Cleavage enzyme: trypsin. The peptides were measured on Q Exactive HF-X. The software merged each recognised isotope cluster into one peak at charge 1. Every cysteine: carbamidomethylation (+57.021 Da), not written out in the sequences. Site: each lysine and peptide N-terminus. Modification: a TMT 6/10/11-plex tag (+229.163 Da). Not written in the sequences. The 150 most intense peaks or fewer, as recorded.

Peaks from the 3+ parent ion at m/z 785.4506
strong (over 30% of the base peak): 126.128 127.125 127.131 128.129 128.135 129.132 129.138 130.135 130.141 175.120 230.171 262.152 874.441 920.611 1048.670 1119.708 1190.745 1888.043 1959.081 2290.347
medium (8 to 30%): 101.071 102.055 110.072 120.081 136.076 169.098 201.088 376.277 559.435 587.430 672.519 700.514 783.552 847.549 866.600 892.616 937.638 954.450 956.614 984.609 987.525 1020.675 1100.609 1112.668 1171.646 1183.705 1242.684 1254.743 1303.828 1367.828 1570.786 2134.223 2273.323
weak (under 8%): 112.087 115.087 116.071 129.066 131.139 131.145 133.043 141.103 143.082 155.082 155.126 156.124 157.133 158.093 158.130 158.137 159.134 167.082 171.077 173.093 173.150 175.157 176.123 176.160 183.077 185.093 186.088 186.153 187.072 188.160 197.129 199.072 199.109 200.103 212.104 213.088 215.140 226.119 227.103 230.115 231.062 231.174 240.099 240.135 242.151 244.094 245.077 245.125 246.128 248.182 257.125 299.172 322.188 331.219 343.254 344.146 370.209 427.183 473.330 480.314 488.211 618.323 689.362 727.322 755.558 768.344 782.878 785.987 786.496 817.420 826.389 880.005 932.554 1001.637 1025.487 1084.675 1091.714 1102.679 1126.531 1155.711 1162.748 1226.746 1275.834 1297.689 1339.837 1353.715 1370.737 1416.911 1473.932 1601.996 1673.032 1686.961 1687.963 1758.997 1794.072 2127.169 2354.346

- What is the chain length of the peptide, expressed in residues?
  17 residues in total.

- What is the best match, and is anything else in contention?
  KLM[Oxidation]HQAALLGQALQDSR
Confidence in the match: high
Other candidates: n/a

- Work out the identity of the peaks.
  reporter 129.132; y2 262.152; reporter 128.129; intact tag 230.171; reporter 127.125; reporter 127.131; reporter 130.135; b7-CH4SO 1190.745; reporter 126.128; reporter 129.138; b5-CH4SO 1048.670; reporter 130.141; b6-CH4SO 1119.708; reporter 128.135; y1 175.120; y8 874.441; b4-CH4SO 920.611; b7 1254.743; b8-CH4SO 1303.828; imm. H 110.072; y9 987.525; b6 1183.705; b5 1112.668; y12 1242.684; b3-CH4SO 783.552; a2 672.519; y11 1171.646; b1 587.430; y10 1100.609; imm. Q 101.071; b2 700.514; a1 559.435; b8 1367.828; b3 847.549; a4 956.614; b4 984.609; y13 1370.737; y1-NH3 158.093; internal-GQA 257.125; a5 1084.675; imm. R-NH3 112.087; intact tag isotope 231.174; y6 689.362; b9-CH4SO 1416.911; p 2354.346; y7 817.420; reporter 131.139; y2-NH3 245.125; y5 618.323; b11-CH4SO 1601.996; internal-LGQ 299.172; b12-CH4SO 1673.032; b10-CH4SO 1473.932; y13-NH3 1353.715; a7 1226.746; a8 1339.837; y1 isotope 176.123; internal-LGQA 370.209; reporter 131.145; a6 1155.711; y4-NH3 488.211

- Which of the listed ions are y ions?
  y1, y2, y5, y6, y7, y8, y9, y10, y11, y12 and y13.

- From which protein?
  Thioredoxin reductase 1, cytoplasmic (TXNRD1, Q16881), residues 218 to 234.

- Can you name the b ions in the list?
  b1, b2, b3, b4, b5, b6, b7 and b8.